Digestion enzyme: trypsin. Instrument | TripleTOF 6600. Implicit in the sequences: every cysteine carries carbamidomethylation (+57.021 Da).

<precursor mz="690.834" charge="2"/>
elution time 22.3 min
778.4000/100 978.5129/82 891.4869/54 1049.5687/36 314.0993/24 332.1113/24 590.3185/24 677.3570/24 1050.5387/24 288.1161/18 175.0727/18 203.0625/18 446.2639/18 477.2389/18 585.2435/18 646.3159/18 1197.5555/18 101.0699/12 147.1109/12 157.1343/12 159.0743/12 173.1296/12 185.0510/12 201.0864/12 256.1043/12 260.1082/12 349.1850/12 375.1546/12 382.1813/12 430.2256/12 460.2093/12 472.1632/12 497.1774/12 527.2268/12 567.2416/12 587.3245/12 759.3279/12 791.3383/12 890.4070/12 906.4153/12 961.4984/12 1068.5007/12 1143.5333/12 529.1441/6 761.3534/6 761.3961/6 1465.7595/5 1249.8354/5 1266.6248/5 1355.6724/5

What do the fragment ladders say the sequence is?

With m/z 690.834 and charge 2+, the precursor has a neutral mass of 1379.653 Da.

y-ion ladder, read starting at the C-terminus, from H2O plus a proton (19.018):
y 349.1850: +330.1672 = a gap (residues unknown)
y 477.2389: +128.0539 = Q
y 590.3185: +113.0796 = L/I
y 677.3570: +87.0385 = S
y 778.4000: +101.0430 = T
y 891.4869: +113.0869 = L/I
y 978.5129: +87.0260 = S
y 1049.5687: +71.0558 = A
The whole peptide (MH+) lies 331.09 above the last y ion, matching a gap (residues unknown)

b ions: N-terminus first, starting mass one proton (1.007):
b2 203.0625: +202.0552 = perhaps D + S (order unknown)
b3 332.1113: +129.0488 = E
b 791.3383: +459.2270 = a gap (residues unknown)

Sequence with mass gaps: (202.0552 Da)EASLTSLQ(330.1672 Da). Each L may be isoleucine.

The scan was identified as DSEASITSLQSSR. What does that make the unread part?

DS accounts for the 202.0552 gap (calc. 202.059).
SSR accounts for the 330.1672 gap (calc. 330.165).
The whole peptide comes to 1379.653 Da, against 1379.653 measured.

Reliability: very strong, 99%
Peak annotations:
y(3) 349.19
y(4) 477.24
y(5) 590.32
y(6) 677.36
y(7) 778.40
y(8) 891.49
y(9) 978.51
y(10) 1049.57
b(2) 203.06
b(3) 332.11
b(8) 791.34
y(4)-NH3 460.21
y(9)-NH3 961.50
b(3)-H2O 314.10
b(5)-H2O 472.16
b(6)-H2O 585.24
a(2) 175.07
internal AS 159.07
internal EA 201.09
internal SEA 288.12
internal TSLQ 430.23
imm(Q) 101.07